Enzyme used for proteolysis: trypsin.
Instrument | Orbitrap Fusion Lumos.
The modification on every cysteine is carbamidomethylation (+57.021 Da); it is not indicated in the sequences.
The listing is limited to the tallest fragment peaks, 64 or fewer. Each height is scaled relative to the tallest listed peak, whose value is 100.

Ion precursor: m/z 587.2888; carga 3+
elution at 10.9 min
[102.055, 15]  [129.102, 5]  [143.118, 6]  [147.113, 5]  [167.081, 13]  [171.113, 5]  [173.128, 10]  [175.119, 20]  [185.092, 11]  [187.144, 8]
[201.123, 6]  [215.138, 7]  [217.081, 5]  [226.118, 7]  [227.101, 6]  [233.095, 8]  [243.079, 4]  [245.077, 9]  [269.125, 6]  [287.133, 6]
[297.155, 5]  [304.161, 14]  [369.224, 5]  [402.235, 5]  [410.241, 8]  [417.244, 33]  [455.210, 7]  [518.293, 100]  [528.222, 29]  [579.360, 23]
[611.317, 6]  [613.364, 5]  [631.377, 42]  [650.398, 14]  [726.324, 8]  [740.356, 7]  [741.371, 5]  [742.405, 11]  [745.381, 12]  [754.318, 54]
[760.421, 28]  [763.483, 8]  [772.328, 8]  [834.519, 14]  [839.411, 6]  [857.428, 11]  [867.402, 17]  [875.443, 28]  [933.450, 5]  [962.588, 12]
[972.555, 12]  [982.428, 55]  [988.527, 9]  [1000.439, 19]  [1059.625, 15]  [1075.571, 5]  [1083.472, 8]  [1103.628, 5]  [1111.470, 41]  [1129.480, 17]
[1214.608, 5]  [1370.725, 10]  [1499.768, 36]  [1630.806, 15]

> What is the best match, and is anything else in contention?
EMERPELDELTLER
Confidence in the match: very high

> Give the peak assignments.
175.12 [y1]; 304.16 [y2]; 417.24 [y3]; 518.29 [y4]; 631.38 [y5]; 760.42 [y6]; 875.44 [y7]; 988.53 [y8]; 1370.73 [y11]; 1499.77 [y12]; 1630.81 [y13]; 772.33 [b6]; 1000.44 [b8]; 1129.48 [b9]; 287.13 [y2-NH3]; 613.36 [y5-H2O]; 742.41 [y6-H2O]; 857.43 [y7-H2O]; 243.08 [b2-H2O]; 528.22 [b4-H2O]; 754.32 [b6-H2O]; 867.40 [b7-H2O]; 982.43 [b8-H2O]; 1111.47 [b9-H2O]; 102.06 [a1]; 233.10 [a2]; 187.14 [int. LT-CO]; 215.14 [int. LT]; 217.08 [int. DE-CO]; 227.10 [int. PE]; 245.08 [int. DE]; 455.21 [int. PELD]

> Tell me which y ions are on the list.
y1, y2, y3, y4, y5, y6, y7, y8, y11, y12 and y13.

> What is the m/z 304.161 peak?
The signal at m/z 304.161 is annotated y2: the last 2 residues (ER), charge 1+.

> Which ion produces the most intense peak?
For m/z 518.293, the assignment is y4: the last 4 residues (TLER), charge 1+.

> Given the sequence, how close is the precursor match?
A theoretical m/z of 587.2892 puts the error at -0.7 ppm.